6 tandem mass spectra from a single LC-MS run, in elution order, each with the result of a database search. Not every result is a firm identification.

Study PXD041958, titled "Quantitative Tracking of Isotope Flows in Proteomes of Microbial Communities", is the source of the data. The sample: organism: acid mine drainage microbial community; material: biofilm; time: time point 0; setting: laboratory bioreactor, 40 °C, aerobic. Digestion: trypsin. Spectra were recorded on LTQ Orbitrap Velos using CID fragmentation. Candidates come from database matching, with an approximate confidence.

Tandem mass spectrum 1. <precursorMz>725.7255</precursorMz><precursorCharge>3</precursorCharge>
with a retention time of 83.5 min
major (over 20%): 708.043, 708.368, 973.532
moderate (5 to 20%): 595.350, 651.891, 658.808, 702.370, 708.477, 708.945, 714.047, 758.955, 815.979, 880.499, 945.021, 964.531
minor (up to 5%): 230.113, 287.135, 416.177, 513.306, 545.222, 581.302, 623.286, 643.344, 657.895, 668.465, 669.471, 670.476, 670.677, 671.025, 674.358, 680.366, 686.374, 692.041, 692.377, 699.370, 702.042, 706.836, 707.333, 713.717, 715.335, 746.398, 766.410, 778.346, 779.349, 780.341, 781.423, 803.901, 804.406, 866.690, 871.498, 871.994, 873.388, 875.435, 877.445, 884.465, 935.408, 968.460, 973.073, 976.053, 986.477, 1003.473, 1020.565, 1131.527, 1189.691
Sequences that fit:
1. TQGQ[+0.9840]ENTIIPVVITVYKDR | very high, 99%
Mods: deamidation on Q4
Formula: C96H159N25O32
Ion assignments: y17^2+ at 973.532, y15^2+ at 880.499, y14^2+ at 815.979, y11^2+ at 651.891, y10^2+ at 595.350, y16^2+ at 945.021, y17-18^2+ at 964.531, y13^2+ at 758.955, y18^3+ iso1 at 692.377, b2 at 230.113, y10 at 1189.691, y18^3+ at 692.041, b4 at 416.177, y15-17^2+ at 871.994, b8 at 873.388, y5 at 680.366, b5 at 545.222, y4 at 581.302, y6 at 781.423, b9-18 at 968.460, b3 at 287.135, b9 at 986.477, y15-18^2+ at 871.498

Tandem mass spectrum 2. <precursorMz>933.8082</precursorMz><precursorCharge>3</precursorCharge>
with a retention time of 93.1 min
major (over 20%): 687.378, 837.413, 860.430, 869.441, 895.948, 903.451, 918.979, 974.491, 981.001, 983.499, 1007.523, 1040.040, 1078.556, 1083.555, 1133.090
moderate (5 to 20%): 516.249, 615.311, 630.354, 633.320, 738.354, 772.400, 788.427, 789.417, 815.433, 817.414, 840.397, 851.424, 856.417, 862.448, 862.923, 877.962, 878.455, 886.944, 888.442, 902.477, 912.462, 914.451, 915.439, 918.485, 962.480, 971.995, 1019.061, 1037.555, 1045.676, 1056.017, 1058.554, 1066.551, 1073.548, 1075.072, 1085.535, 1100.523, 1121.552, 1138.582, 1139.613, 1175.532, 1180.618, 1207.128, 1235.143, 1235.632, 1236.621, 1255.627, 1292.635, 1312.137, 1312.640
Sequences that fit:
1. FEYVQGIVAAPDGTLYVADTGNDLIR via the M+2 peak | high, 90%
Mods: none
Formula: C126H193N31O41
Ion assignments: y16^2+ at 860.430, b10 at 1078.556, b7 at 837.413, y19^2+ at 981.001, y17^2+ at 895.948, b9 at 1007.523, y6 at 687.378, y8 at 903.451, y9 at 974.491, y16-18^2+ at 851.424, y19-18^2+ at 971.995, y10 at 1073.548, y7 at 788.427, y17-18^2+ at 886.944, y11 at 1236.621, y5 at 630.354

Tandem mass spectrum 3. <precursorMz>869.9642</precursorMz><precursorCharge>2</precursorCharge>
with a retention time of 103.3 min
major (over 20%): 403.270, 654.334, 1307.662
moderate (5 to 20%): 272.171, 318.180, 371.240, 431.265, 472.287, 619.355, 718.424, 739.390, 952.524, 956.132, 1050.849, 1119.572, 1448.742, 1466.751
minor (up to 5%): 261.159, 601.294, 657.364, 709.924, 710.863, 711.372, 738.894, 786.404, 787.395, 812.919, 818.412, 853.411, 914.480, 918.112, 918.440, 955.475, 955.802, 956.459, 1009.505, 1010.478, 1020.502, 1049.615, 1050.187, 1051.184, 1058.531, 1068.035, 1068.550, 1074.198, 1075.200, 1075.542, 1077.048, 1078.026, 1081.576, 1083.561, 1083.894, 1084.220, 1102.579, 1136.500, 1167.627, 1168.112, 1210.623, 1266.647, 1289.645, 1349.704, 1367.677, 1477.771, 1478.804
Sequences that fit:
1. LFGLPEESFVFTVPR via the M+1 peak | very high, 99%
Mods: none
Formula: C84H124N18O22
Ion assignments: y11 at 1307.662, y11^2+ at 654.334, a4 at 403.270, y5 at 619.355, b4 at 431.265, b3 at 318.180, b10 at 1119.572, y4 at 472.287, b13 at 1466.751, y6 at 718.424, y2 at 272.171, y8 at 952.524, y3 at 371.240, b13-18 at 1448.742, y13^2+ at 739.390, b12 at 1367.677, b7 at 786.404, b11 at 1266.647, b9 at 1020.502, y9 at 1081.576, y13 at 1477.771, b2 at 261.159, y14^2+ at 812.919, y11-18 at 1289.645, b6 at 657.364

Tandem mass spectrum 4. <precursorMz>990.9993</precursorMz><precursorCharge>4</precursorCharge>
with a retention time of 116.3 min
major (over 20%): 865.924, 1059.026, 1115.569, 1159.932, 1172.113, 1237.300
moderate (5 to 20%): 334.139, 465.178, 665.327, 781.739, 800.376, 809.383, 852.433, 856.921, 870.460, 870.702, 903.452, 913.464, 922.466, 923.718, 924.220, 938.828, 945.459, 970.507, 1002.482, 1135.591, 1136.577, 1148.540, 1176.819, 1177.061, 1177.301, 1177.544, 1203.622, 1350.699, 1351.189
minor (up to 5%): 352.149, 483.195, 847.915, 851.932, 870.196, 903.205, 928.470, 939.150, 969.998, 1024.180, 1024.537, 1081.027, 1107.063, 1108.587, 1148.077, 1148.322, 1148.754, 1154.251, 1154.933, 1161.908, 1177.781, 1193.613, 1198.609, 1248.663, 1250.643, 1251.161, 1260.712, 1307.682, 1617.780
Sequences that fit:
1. SYTMPFYSGIKDGGLIIINDDIELLTEEEKEDLAK via the M+1 peak | low, 60%
Ion assignments: y19^2+ at 1115.569, y31^3+ at 1159.932, y18^2+ at 1059.026, y20^2+ at 1172.113, y33^3+ at 1237.300, b16^2+ at 865.924, b16-18^2+ at 856.921, b17^2+ at 922.466, b15-18^2+ at 800.376, b15^2+ at 809.383, b17-18^2+ at 913.464, y20^3+ at 781.739, y32^3+ at 1203.622, y17^2+ at 1002.482, y16^2+ at 945.459, b18-17^2+ at 970.507, b4-18 at 465.178, int. PFYSGI at 665.327, b3-18 at 334.139, b18-18^2+ at 969.998, b4 at 483.195, y19-17^2+ at 1107.063, y22-17^2+ at 1248.663, b3 at 352.149, b22-18^2+ at 1198.609

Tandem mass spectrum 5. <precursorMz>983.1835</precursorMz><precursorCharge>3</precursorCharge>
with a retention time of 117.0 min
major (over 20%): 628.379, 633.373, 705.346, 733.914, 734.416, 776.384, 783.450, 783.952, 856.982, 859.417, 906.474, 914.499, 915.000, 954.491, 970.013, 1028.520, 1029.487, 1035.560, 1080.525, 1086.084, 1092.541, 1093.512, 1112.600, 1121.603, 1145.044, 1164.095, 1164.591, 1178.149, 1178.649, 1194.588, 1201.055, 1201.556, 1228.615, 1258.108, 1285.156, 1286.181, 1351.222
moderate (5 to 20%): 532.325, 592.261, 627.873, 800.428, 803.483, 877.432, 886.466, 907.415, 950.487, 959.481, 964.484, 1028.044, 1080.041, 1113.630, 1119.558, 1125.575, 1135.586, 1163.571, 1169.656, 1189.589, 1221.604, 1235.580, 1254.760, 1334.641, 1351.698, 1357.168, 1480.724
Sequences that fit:
1. VFESEIATLEN[+0.9840]FVPDGLLEITPDKIR via the M+1 peak | high, 90%
Mods: deamidation on N11
Formula: C134H212N30O44
Ion assignments: y20^2+ at 1121.603, y19^2+ at 1086.084, y21^2+ iso1 at 1178.649, y13^2+ iso1 at 734.416, y13^2+ at 733.914, y16^2+ iso1 at 915.000, y17-18^2+ at 970.013, y18^2+ at 1035.560, y16^2+ at 914.499, y21^2+ at 1178.149, y15^2+ at 856.982, b6 at 705.346, y23^2+ at 1286.181, b8-18 at 859.417, b7 at 776.384, y14^2+ iso1 at 783.952, y20-18^2+ at 1112.600, y5 at 628.379, y14^2+ at 783.450, y11^2+ at 627.873, b8 at 877.432, b10 at 1119.558, b5 at 592.261, b13 at 1480.724

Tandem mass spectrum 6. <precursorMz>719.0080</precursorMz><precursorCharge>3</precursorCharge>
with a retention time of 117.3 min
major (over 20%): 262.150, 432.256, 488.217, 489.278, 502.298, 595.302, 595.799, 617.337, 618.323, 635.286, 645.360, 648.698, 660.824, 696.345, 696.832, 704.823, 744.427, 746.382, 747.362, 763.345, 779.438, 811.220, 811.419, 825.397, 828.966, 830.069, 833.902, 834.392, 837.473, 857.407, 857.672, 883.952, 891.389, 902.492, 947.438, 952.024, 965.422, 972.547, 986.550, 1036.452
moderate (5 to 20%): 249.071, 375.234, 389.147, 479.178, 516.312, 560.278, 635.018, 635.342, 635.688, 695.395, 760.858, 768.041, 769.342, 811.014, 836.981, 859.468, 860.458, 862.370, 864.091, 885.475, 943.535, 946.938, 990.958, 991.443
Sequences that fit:
1. GAMEVFQAMAMQLEQGGLSR via the M+1 peak | very high, 99%
Mods: none
Formula: C90H148N26O29S3
Ion assignments: b8 at 834.392, y5 at 489.278, b5 at 488.217, y4 at 432.256, y15^2+ at 833.902, y11^2+ iso1 at 595.799, b9 at 965.422, y12^2+ at 660.824, y2 at 262.150, b7 at 763.345, b10 at 1036.452, y11^2+ at 595.302, y7 at 746.382, y6 at 617.337, b6 at 635.286, y13^2+ at 696.345, y15-17^2+ at 825.397, b4 at 389.147, y3 at 375.234, y8 at 859.468